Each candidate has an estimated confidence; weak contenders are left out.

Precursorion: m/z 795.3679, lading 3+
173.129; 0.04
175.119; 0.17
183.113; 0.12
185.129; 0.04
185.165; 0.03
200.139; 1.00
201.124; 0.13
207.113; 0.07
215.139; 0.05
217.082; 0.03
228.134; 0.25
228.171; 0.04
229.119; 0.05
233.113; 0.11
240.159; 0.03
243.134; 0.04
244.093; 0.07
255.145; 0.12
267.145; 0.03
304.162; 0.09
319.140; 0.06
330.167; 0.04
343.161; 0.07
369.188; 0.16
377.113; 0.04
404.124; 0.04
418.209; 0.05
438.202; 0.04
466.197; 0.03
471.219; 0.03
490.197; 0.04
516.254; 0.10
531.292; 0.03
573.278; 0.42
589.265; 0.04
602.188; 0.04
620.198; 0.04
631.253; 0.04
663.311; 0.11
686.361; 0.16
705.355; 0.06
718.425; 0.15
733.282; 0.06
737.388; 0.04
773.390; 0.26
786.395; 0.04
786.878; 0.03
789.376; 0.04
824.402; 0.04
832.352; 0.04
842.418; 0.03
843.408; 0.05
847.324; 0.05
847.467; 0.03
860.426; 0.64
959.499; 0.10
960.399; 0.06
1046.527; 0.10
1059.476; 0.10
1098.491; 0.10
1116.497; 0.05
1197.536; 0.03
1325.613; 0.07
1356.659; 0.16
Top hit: NIDQC[Carbamidomethyl]SEIVKC[Trioxidation]SVSSLGFNVH
P(correct): 70%
Other candidates: none of these 30%
Precursor neutral mass: 2383.082 Da
Peak identities: internal SL-CO at 173.129 | internal SL-H2O at 183.113 | a2 at 200.139 | internal SL at 201.124 | internal EI-CO at 215.139 | internal SE at 217.082 | b2 at 228.134 | internal VK at 228.171 | internal ID at 229.119 | internal EI at 243.134 | internal DQ at 244.093 | y2 at 255.145 | internal GFN at 319.140 | internal SEI at 330.167 | b3 at 343.161 | y3 at 369.188 | internal C[Carbamidomethyl]SE at 377.113 | internal DQC[Carbamidomethyl] at 404.124 | internal GFNV at 418.209 | internal VKC[Trioxidation]S at 466.197 | b4 at 471.219 | internal C[Carbamidomethyl]SEI at 490.197 | y4 at 516.254 | y5 at 573.278 | b5 at 631.253 | y12++ at 663.311 | y6 at 686.361 | y7 at 773.390 | y8-H2O at 842.418 | b7 at 847.324 | y8 at 860.426 | y9 at 959.499 | y10 at 1046.527 | b9 at 1059.476 | y12 at 1325.613

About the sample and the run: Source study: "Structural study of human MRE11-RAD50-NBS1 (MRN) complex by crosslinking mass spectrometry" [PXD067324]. Sample origin: Homo sapiens. The protein sample was treated with trypsin for digestion. Instrument = Orbitrap Exploris 480. Peaks come from MaxQuant's processed lists, in which most multiply charged fragments are given as 1+.